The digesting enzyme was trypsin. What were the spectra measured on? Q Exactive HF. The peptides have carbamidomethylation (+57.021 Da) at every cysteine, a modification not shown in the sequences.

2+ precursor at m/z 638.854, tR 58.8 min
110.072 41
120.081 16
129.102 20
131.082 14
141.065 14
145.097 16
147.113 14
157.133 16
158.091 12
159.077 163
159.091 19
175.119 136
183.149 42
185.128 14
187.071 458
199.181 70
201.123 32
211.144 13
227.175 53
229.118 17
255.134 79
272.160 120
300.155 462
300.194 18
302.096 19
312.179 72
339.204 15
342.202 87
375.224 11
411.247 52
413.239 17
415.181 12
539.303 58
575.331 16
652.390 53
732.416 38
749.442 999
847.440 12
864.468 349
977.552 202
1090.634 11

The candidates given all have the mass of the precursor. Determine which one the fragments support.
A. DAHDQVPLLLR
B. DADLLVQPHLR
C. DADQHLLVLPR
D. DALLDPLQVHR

D fits best. Matched ions (b and y): 3 for A, 7 for B, 4 for C and 13 for D.

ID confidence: confident, 99%
Fragment matches:
110.072 H immonium
157.133 internal AL-CO
158.091 y(1)-NH3
159.077 a(2)
175.119 y(1)
183.149 internal PL-CO
185.128 internal AL
187.071 b(2)
199.181 internal LL-CO
201.123 internal LD-CO
211.144 internal PL
227.175 internal LL
229.118 internal LD
272.160 a(3)
300.155 b(3)
312.179 y(2)
339.204 internal PLQ
342.202 internal LLD
375.224 y(6)²⁺
411.247 y(3)
413.239 b(4)
539.303 y(4)
575.331 internal PLQVH
652.390 y(5)
732.416 y(6)-NH3
749.442 y(6)
847.440 y(7)-NH3
864.468 y(7)
977.552 y(8)
1090.634 y(9)